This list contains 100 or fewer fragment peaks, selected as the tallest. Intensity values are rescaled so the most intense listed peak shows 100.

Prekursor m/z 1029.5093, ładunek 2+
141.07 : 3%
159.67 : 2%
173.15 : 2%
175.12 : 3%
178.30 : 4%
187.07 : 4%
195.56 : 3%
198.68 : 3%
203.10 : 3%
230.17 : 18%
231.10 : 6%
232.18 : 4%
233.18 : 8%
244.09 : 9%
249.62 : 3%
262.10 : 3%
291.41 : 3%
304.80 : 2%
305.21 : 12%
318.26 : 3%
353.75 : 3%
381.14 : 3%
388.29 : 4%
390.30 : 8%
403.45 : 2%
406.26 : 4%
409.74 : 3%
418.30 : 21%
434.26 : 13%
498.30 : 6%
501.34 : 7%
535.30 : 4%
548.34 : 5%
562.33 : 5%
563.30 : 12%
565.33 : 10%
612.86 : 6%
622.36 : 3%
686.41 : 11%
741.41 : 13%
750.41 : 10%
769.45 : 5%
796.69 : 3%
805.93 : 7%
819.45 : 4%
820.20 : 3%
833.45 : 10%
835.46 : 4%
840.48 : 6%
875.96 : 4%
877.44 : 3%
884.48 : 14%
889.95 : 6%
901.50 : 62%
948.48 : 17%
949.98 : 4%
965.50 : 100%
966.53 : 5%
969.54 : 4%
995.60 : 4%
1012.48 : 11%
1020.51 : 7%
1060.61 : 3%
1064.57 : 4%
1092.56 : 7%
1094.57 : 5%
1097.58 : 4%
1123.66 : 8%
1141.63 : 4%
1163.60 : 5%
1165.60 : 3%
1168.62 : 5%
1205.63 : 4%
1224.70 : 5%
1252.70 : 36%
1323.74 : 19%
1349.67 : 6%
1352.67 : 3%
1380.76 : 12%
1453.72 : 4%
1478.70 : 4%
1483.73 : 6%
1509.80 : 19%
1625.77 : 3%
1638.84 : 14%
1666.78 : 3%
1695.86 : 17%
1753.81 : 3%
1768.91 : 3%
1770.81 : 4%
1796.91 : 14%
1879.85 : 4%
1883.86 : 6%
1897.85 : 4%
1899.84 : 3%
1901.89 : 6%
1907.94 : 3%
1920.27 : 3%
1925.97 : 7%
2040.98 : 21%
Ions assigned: y2 +EN = 262.10, b1 +(tmtpro)-E = 434.26, b2 +E = 563.30, b3 +K(tmtpro) = 995.60, b4 +Q = 1123.66, b5 +E = 1252.70, b6 +A = 1323.74, b7 +G = 1380.76, b8 +E = 1509.80, b9 +E = 1638.84, b10 +G = 1695.86, b11 +T = 1796.91, y2-H2O = 244.09, y11-NH3 = 1478.70, b11-H2O(2+) = 889.95, b12-H2O = 1907.94, a1 = 406.26, a2 = 535.30, a5 = 1224.70, a11 = 1768.91, internal-EK(tmtpro)QE = 819.45, cleaved tag = 305.21
Proposed peptide: (tmtpro)-EEK(tmtpro)QEAGEEGTEN
Estimated confidence: 0.99
Precursor error: -0.3 ppm
Matched intensity: 28%
From protein: Isoform 2 of High mobility group nucleosome-binding domain-containing protein 3 (Hmgn3, Q9DCB1-2)
Species: Mus musculus

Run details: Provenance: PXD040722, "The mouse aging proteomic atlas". Biological source: Mus musculus. Experimental condition: strain: C57BL/6J; genotype: wild type; mixed in run: ages 6, 15, 24 and 30 months. The digest was prepared with trypsin. The mass spectrometer used for acquisition was Orbitrap Fusion Lumos.